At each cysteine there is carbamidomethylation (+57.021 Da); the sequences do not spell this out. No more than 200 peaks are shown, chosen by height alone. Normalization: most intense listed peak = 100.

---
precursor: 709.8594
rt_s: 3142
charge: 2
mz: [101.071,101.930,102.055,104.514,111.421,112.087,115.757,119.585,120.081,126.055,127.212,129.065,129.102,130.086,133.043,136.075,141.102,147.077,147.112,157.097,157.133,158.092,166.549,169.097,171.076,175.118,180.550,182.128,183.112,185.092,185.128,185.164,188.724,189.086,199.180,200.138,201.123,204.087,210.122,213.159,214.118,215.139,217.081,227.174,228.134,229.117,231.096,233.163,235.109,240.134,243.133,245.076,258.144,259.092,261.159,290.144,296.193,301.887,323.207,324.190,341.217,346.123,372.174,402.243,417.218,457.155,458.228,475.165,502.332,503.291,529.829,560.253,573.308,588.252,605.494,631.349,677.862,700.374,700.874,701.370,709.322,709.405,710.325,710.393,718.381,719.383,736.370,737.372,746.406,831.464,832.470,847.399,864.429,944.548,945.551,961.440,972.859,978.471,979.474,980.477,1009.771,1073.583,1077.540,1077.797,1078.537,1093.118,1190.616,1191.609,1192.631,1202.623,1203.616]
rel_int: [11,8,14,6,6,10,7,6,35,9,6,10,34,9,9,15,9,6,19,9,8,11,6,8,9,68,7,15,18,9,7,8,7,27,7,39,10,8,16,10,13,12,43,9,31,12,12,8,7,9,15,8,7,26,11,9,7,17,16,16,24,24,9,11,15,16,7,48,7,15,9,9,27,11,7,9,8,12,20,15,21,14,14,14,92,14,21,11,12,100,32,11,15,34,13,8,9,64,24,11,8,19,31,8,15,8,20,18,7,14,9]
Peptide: SEEEILSQTQVR (confidence 0.99)
Mods: none; Calculated monoisotopic mass: 1417.7049 Da; Precursor error: -0.5 ppm; Share of listed intensity explained: 37%; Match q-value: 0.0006; Protein match: C3/C5 convertase (C3, A0A2B4SDG2); Residues: 1570-1581; Species: Stylophora pistillata; Measured neutral mass: 1417.704 Da; Order not fixed by the main ion series: S1-E2, Q10-V11
Explained peaks: imm. Q at 101.071, imm. E at 102.055, imm. R-NH3 at 112.087, y1-NH3 at 158.092, y1 at 175.118, a2 at 189.086, b2 at 217.081, b3 at 346.123, int(EEI) at 372.174, y3 at 402.243, b4-H2O at 457.155, b4 at 475.165, y4 at 503.291, a5 at 560.253, b5 at 588.252, y5 at 631.349, y6-H2O at 700.374, y6 at 718.381, y6 13C at 719.383, y7 at 831.464, y7 13C at 832.470, y8 at 944.548, y8 13C at 945.551, y9 at 1073.583, y10 at 1202.623, y10 13C at 1203.616

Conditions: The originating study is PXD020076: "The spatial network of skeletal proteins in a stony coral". The sample was obtained from Stylophora pistillata. Digest: trypsin. The mass spectrometer was Q Exactive HF.